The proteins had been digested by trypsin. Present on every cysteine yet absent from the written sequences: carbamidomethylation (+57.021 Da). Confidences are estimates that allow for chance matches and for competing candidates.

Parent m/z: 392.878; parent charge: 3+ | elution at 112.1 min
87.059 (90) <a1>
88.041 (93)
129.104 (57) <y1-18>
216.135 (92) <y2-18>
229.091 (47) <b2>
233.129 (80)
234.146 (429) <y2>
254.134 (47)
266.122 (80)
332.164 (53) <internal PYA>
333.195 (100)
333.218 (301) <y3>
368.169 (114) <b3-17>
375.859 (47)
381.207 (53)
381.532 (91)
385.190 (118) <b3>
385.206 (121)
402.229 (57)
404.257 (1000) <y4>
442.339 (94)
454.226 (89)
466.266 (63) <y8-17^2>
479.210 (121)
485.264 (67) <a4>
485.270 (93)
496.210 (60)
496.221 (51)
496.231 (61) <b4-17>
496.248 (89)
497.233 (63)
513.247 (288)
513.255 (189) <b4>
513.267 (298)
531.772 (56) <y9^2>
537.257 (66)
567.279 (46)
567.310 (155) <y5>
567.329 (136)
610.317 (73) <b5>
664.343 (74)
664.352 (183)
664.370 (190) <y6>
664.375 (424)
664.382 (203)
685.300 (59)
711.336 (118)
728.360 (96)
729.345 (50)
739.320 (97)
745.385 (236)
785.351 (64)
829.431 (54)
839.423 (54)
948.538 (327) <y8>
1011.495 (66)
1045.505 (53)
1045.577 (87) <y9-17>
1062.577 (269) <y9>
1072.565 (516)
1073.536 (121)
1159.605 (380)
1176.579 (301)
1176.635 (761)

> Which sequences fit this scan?
NNRQPYAVSK (very high)

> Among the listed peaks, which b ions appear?
b2, b3, b4 and b5.

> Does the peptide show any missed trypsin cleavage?
1 in total, after R3.